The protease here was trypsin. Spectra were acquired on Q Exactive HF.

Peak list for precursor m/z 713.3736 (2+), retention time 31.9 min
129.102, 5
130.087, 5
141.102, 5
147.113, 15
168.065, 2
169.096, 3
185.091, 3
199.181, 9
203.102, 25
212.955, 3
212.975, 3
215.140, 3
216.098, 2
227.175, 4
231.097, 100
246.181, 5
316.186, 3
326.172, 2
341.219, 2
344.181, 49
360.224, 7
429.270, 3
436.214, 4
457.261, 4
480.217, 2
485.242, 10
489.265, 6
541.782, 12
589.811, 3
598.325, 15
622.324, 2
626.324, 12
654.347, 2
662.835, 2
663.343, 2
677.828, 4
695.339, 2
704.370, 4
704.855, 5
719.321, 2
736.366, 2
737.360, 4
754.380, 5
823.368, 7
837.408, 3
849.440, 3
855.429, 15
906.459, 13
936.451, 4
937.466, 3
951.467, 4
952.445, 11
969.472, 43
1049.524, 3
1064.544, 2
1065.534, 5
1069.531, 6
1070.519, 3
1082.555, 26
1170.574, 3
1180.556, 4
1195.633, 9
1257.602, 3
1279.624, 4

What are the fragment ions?
147.11 y1 +K, 246.18 y2 +V, 360.22 y3 +N, 489.27 y4 +E, 626.32 y5 +H, 754.38 y6 +Q, 855.43 y7 +T, 969.47 y8 +N, 485.24 y8++, 1082.56 y9 +I, 541.78 y9++, 1195.63 y10 +I, 598.33 y10++, 231.10 b2 +TE, 344.18 b3 +I, 457.26 b4 +I, 937.47 b8, 1180.56 b10 +EN, 1279.62 b11 +V, 129.10 y1-H2O, 130.09 y1-NH3, 736.37 y6-H2O, 737.36 y6-NH3, 951.47 y8-H2O, 952.45 y8-NH3, 1064.54 y9-H2O, 1065.53 y9-NH3, 589.81 y10-NH3++, 326.17 b3-H2O, 654.35 b6-H2O, 203.10 a2, 316.19 a3, 429.27 a4, 704.37 p-H2O++, 704.86 p-NH3++, 199.18 int. II-CO, 216.10 int. NT, 227.18 int. II, 341.22 int. IIN, 480.22 int. HENV

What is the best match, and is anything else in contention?
TEIINTQHENVK [almost certain]

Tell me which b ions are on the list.
b2, b3, b4, b8, b10 and b11.

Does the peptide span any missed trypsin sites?
No missed sites.